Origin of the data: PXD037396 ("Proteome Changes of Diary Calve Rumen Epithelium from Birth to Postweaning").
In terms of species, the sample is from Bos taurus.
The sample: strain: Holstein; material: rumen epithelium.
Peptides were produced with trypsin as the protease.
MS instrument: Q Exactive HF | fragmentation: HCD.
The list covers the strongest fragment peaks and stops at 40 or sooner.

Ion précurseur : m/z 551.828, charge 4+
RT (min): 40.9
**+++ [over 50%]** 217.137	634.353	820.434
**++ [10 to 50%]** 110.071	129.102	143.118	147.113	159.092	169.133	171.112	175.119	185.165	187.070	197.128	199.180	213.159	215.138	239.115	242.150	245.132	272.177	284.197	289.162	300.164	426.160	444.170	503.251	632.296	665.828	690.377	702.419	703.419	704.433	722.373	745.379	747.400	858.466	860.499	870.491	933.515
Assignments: 147.113 y1, 870.491 y8, 444.170 b5, 129.102 y1-H2O, 426.160 b5-H2O
Shortlist:
1) (+26)-GGSDTLIKPVLVKPEGVLVEK - long shot, 30%
Precursor neutral mass: 2203.283 Da